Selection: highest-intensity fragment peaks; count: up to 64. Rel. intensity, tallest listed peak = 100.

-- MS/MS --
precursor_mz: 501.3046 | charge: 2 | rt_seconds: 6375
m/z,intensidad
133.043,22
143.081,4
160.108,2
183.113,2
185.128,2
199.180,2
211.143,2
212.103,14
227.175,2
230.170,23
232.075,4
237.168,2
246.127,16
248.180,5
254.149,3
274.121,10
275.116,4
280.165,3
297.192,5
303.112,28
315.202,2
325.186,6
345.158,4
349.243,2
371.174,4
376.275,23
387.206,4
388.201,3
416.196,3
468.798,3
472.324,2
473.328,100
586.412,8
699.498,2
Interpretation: AAC(cam)LLPK(tmt)
Confidence: 98%
PTMs: carbamidomethylation on C3 and a TMT 6/10/11-plex tag on K7
Elemental formula: C42[13C]4H81N10[15N]O11S
Precursor error: +0.4 ppm
Share of listed intensity explained: 83%
Protein match: Albumin (ALB, P02768)
Location: 199-205
Organism: Homo sapiens
Precursor neutral mass: 1000.595 Da
Ions assigned: [(376.275, "y1"), (473.328, "y2"), (586.412, "y3"), (699.498, "y4"), (143.081, "b2"), (303.112, "b3"), (416.196, "b4"), (275.116, "a3"), (388.201, "a4"), (199.180, "int(LL-CO)"), (211.143, "int(LP)"), (227.175, "int(LL)"), (232.075, "int(AC(cam))"), (246.127, "int(C(cam)L-CO)"), (274.121, "int(C(cam)L)"), (345.158, "int(AC(cam)L)"), (387.206, "int(C(cam)LL)"), (133.043, "imm(C(cam))"), (230.170, "whole tag")]

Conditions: Organism(s): Homo sapiens. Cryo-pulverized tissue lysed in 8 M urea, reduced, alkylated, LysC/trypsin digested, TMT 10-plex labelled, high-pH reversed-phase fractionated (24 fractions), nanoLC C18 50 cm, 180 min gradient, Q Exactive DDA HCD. Conditions of this sample: material: lung tissue; clinical group: never-smoker lung adenocarcinoma without EGFR or ALK alteration; extract: tryptic peptides, high-pH reversed-phase fraction, global proteome; fraction: 3. Protease: trypsin. Peptides were fragmented with HCD and the spectra were recorded on Q Exactive.